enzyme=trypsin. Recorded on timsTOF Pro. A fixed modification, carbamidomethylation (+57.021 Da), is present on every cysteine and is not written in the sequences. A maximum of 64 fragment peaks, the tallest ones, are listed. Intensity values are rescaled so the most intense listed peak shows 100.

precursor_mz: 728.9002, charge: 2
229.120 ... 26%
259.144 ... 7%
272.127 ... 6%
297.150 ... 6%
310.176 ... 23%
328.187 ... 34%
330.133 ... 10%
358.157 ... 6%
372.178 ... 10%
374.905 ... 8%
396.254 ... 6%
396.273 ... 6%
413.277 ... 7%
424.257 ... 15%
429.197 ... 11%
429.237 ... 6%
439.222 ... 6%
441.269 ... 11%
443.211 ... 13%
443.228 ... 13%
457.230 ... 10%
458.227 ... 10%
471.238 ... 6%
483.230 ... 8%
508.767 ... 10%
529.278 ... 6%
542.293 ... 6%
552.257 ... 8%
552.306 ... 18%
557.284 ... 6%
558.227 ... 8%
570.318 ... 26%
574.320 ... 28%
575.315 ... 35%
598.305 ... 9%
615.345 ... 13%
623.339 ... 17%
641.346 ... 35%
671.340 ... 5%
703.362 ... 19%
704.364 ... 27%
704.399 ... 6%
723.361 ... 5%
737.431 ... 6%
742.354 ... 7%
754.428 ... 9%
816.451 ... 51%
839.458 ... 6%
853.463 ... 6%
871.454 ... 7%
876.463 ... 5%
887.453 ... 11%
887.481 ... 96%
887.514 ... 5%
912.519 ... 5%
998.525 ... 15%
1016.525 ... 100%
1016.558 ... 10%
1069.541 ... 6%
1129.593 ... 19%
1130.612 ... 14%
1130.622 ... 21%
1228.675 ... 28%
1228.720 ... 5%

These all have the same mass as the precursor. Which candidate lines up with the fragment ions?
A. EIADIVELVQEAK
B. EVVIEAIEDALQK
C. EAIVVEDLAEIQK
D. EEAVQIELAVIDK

Option B, EVVIEAIEDALQK.

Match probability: 99%
What each peak is:
y5	574.320
y6	703.362
y7	816.451
y8	887.481
y9	1016.525
y9++	508.767
y11	1228.675
b2	229.120
b3	328.187
b4	441.269
b5	570.318
b6	641.346
b7	754.428
b10	1069.541
y5-NH3	557.284
y9-H2O	998.525
b3-H2O	310.176
b5-H2O	552.306
b6-H2O	623.339
a4	413.277
AIED internal	429.197
EAIE internal	443.211